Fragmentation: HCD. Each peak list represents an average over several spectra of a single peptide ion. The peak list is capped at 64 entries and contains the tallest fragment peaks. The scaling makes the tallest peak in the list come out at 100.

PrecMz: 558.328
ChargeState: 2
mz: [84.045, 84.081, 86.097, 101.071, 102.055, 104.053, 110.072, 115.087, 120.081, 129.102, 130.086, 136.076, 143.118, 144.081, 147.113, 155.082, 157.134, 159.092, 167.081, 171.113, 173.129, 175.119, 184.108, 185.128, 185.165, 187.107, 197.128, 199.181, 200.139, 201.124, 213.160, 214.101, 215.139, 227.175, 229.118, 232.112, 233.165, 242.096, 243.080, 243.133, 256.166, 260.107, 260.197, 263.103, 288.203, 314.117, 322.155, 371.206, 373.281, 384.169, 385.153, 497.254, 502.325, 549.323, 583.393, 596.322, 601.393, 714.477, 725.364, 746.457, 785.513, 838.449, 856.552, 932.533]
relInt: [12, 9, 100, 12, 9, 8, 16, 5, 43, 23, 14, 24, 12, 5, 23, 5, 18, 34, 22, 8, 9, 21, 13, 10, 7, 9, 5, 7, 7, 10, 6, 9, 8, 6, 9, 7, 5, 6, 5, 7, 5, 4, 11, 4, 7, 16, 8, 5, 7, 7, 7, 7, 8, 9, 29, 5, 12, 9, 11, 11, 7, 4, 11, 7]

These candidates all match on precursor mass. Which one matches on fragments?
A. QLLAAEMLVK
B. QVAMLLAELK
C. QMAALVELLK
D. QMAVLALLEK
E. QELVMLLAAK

Candidate C: QMAALVELLK.

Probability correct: 99%
Identified fragments: E-18 immonium = 84.045, K-17 immonium = 84.081, L/I immonium = 86.097, a1 = 101.071, E immonium = 102.055, M immonium = 104.053, y1-18 = 129.102, y1-17 = 130.086, y1 = 147.113, AL-28 internal = 157.134, AL internal = 185.128, LV-28 internal = 185.165, LL-28 internal = 199.181, VE-28 internal = 201.124, LV internal = 213.160, EL-28 internal = 215.139, LL internal = 227.175, VE internal = 229.118, a2 = 232.112, b2-18 = 242.096, b2-17 = 243.080, EL internal = 243.133, AAL internal = 256.166, b2 = 260.107, y2 = 260.197, b3-17 = 314.117, y3 = 373.281, b4-18 = 384.169, b4-17 = 385.153, b5-18 = 497.254, y4 = 502.325, parent-18(2+) = 549.323, b6-18 = 596.322, y5 = 601.393, y6 = 714.477, b7-18 = 725.364, y7 = 785.513, b8-18 = 838.449, y8 = 856.552